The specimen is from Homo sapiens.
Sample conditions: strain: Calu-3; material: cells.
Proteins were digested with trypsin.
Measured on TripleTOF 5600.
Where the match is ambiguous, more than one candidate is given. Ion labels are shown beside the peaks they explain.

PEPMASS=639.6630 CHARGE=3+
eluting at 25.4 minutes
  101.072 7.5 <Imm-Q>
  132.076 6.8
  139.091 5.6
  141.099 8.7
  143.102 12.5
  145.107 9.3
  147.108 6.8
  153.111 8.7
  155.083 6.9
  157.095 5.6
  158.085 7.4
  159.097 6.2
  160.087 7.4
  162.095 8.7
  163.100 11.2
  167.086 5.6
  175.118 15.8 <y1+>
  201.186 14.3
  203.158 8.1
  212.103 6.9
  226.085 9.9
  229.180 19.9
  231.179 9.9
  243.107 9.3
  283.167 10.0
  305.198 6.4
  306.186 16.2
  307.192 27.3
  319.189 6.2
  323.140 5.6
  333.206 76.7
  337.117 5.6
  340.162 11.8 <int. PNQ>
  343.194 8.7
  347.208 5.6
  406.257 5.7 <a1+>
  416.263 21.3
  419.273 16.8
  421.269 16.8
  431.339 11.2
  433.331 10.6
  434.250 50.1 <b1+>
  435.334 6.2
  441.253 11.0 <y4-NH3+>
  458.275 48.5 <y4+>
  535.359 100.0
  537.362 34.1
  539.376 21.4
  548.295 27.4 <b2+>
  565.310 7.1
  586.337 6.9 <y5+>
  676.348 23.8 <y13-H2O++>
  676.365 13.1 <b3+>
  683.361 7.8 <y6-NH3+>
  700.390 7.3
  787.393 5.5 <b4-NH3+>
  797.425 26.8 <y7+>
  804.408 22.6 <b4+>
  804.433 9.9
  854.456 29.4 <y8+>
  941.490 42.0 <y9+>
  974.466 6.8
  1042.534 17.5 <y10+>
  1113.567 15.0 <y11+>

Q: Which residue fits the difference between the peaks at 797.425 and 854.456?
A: The gap amounts to 57.031; the matching residue is glycine (G) at residue mass 57.021.

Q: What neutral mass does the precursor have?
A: 1915.967 Da, which is the difference m/z − 1.00728 multiplied by 3.

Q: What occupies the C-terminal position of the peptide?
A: The residue is arginine (R).

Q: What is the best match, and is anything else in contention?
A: (itraq8)-ENQQATSGPNQPSVR
Match confidence: very high